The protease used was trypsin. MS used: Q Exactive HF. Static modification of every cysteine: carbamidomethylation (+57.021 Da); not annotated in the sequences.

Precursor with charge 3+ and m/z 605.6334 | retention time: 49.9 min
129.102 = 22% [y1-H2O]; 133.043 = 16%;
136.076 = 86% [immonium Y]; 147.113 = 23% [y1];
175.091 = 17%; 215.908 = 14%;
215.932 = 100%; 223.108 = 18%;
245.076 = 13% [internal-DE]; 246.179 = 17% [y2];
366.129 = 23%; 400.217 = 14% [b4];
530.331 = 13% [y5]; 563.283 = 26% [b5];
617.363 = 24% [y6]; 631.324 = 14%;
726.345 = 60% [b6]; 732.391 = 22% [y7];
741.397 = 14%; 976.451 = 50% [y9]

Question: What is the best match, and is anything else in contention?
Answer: DGKVYYLDEDSGQVVK
ID confidence: very high
Next best: none close

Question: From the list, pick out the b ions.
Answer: b4, b5 and b6.

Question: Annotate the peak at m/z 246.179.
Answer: m/z 246.179 corresponds to y2, i.e. the last 2 residues (VK), charge 1+.

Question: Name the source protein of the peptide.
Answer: Glucan-binding protein A (gbpA, A0A060N4E7), residues 389 to 404 (not unique: other genes encoding it, 2).

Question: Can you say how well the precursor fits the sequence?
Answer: Theory gives m/z 605.6317; the error is then +2.7 ppm.